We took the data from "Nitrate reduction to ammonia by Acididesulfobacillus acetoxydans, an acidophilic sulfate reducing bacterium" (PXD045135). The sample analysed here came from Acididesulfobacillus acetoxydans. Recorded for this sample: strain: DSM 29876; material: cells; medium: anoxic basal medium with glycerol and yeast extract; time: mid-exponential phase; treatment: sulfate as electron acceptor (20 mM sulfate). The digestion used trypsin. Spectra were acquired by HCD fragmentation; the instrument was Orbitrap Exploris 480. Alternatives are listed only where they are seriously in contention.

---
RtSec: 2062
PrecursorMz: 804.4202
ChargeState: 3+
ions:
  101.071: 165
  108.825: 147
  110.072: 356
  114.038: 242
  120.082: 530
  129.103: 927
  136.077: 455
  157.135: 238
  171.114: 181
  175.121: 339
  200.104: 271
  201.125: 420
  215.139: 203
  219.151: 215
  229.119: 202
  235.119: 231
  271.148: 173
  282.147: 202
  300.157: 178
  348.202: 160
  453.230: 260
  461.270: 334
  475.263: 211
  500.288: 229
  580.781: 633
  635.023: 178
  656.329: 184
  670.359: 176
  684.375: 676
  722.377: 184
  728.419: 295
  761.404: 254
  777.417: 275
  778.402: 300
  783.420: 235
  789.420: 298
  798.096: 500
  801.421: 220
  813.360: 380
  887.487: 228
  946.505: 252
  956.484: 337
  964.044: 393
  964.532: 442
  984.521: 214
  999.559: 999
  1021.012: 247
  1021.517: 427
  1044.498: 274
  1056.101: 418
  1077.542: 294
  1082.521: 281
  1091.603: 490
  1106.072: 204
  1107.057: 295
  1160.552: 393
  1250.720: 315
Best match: TRLESVDQDALFDRTFAALSR (90%)
Formula: C104H167N31O35
Calculated mass: 2410.2241 Da
Precursor mass error: +6.1 ppm
Intensity explained: 24%
Protein's organism: Acididesulfobacillus acetoxydans
Measured neutral mass: 2410.239 Da
Order not fixed by the main ion series: T1-R2, S5-D7, Q8-D9, A10-D13, R14-S20
Explained peaks: {"y12++": 684.375, "Imm-F": 120.082, "y18++ iso1": 1021.517, "y1": 175.121, "y17++": 956.484, "y8++": 461.270, "y19++": 1077.542, "b9": 1044.498, "y18++": 1021.012, "b7-H2O": 783.420, "b4": 500.288, "b7": 801.421, "Imm-Q": 101.071}